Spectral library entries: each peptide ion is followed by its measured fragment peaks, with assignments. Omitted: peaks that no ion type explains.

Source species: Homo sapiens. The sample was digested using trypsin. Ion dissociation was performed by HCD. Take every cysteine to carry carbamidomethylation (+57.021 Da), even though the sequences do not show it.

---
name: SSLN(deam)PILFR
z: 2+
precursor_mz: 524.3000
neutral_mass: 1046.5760
masses: [645.41, 760.44, 175.07, 323.21, 270.15, 147.08, 435.27, 873.52, 175.12, 183.15, 548.36, 229.12, 403.18, 201.12, 211.14, 322.19, 173.13, 316.15, 199.18, 628.38, 385.17, 288.16, 227.18, 157.06, 120.08, 418.25, 183.11, 305.16, 326.17]
heights: [100, 20, 16, 15, 14, 12, 9, 8, 6, 6, 5, 5, 5, 5, 4, 4, 4, 3, 3, 2, 2, 2, 2, 2, 2, 2, 2, 1, 1]
label: ["y5", "y6", "b2", "y5++", "b3-H2O", "a2", "y3", "y7", "y1", "internal PI-CO", "y4", "internal LN(deam)", "b4", "internal SL", "internal PI", "y2", "internal SL-CO", "internal SLN(deam)", "internal IL-CO", "y5-NH3", "b4-H2O", "b3", "internal IL", "b2-H2O", "immonium F", "y3-NH3", "internal SL-H2O", "y2-NH3", "internal LN(deam)P"]
Confidence: firm

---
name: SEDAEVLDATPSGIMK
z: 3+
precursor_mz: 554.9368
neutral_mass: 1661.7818
masses: [632.35, 189.09, 316.12, 217.08, 187.07, 355.20, 229.12, 129.10, 514.18, 332.11, 535.29, 242.11, 733.39, 159.08, 278.15, 631.26, 147.11, 532.19, 901.45, 201.09, 415.18, 316.68, 613.25, 919.46, 786.42, 448.26, 300.16, 201.12, 130.09, 385.14, 486.24, 224.10, 1014.53, 804.44, 403.15, 288.12, 173.09, 199.07, 614.34, 314.10, 185.09, 328.19]
heights: [100, 34, 31, 29, 24, 24, 24, 20, 20, 19, 18, 18, 18, 17, 16, 16, 15, 15, 15, 14, 13, 13, 13, 13, 12, 11, 11, 10, 10, 10, 10, 10, 9, 7, 7, 7, 7, 6, 6, 6, 5, 5]
label: ["y6", "a2", "internal EDA", "b2", "internal DA", "internal PSGI", "internal EV", "y1-H2O", "b5-H2O", "b3", "y5", "internal PSG", "y7", "internal DA-CO", "y2", "b6", "y1", "b5", "y9-H2O", "internal AE", "internal DAEV", "y6++", "b6-H2O", "y9", "y8-H2O", "y4", "internal AEV", "internal EV-CO", "y1-NH3", "b4-H2O", "internal PSGIM", "internal PSG-H2O", "y10-H2O", "y8", "b4", "internal DAT", "internal AT", "b2-H2O", "y6-H2O", "b3-H2O", "internal PS", "internal VLD"]
Confidence: firm

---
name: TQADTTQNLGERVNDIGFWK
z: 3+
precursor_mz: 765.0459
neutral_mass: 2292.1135
masses: [230.11, 1032.52, 129.10, 159.09, 333.19, 650.37, 120.08, 147.11, 537.28, 996.98, 939.47, 889.45, 130.09, 660.83, 888.95, 829.91, 301.15, 212.10, 1023.99, 316.17, 101.07, 774.40, 202.12, 315.18, 978.51, 1023.50]
heights: [100, 72, 50, 43, 40, 35, 29, 27, 26, 23, 20, 18, 15, 15, 13, 12, 8, 8, 8, 6, 6, 6, 5, 4, 4, 4]
label: ["b2", "y18++", "y1-H2O", "immonium W", "y2", "y5", "immonium F", "y1", "y4", "y17++", "y16++", "y15++ isotope", "y1-NH3", "y11++", "y15++", "y14-NH3++", "b3", "b2-H2O", "y18-NH3++", "y2-NH3", "immonium Q", "y13++", "a2", "y2-H2O", "y8", "y18-H2O++"]
Confidence: firm

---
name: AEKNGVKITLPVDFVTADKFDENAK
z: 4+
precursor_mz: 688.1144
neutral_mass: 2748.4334
masses: [848.42, 129.10, 750.35, 565.95, 1138.54, 173.09, 312.15, 201.09, 459.22, 462.27, 169.13, 1037.51, 527.82, 599.32, 1237.62, 120.08, 727.41, 683.89, 471.27, 799.90, 683.39, 723.34, 966.46, 569.77, 197.13, 955.49, 851.43, 558.29, 1500.72, 1499.71, 102.05, 420.75, 1121.53, 904.96, 1054.63, 332.19, 399.23, 218.15, 242.11]
heights: [100, 52, 31, 28, 26, 24, 20, 16, 14, 14, 14, 13, 13, 13, 12, 12, 12, 12, 11, 11, 11, 11, 10, 10, 10, 10, 9, 9, 8, 8, 8, 8, 7, 7, 6, 5, 5, 5, 5]
label: ["y15++", "y1-H2O", "y13++", "y15+++", "y10", "a2", "b3-NH3", "b2", "internal PVDF", "b9-H2O++", "internal PV-CO", "y9", "b10++", "b6", "y11", "immonium F", "b7", "b13++ isotope", "b9++", "y14++", "b13++", "y6", "y8", "y10++", "internal PV", "y17++", "y7", "internal PVDFV", "y13 isotope", "y13", "immonium E", "b8++", "y10-NH3", "y16++", "b10", "y3", "internal KNGV", "y2", "b5-NH3++"]
Confidence: firm

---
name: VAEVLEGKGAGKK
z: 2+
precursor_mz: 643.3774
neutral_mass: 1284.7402
masses: [300.16, 171.11, 887.53, 774.45, 645.40, 143.12, 593.84, 986.60, 558.33, 129.10, 399.22, 1115.64, 460.29, 147.11, 201.09, 493.80, 549.32, 413.24, 201.12, 229.12, 371.23, 756.44, 102.06, 186.12, 130.09, 444.27, 634.37, 512.31, 1186.68, 185.17, 332.23, 213.16, 584.84, 403.27, 342.20, 588.39, 1139.65, 275.21, 1097.64, 314.18, 484.31, 272.16, 243.13, 641.35, 387.73]
heights: [100, 82, 78, 59, 47, 40, 32, 31, 25, 24, 24, 23, 21, 20, 19, 18, 16, 15, 14, 14, 13, 12, 11, 10, 10, 9, 8, 8, 6, 6, 5, 5, 4, 3, 3, 3, 3, 3, 3, 3, 3, 3, 3, 2, 2]
label: ["b3", "b2", "y9", "y8", "y7", "a2", "y12++", "y10", "y11++", "y1-H2O", "b4", "y11", "y5", "y1", "internal AE", "y10++", "y11-H2O++", "internal AEVL", "internal EV-CO", "internal EV", "a4", "y8-H2O", "immonium E", "internal GK", "y1-NH3", "y9++", "precursor-H2O++", "b5", "y12", "internal VL-CO", "y3", "internal VL", "y12-H2O++", "y4", "internal EVL", "y6", "b12", "y2", "y11-H2O", "internal GKGA", "a5", "a3", "internal LE", "b6", "y8++"]
Confidence: firm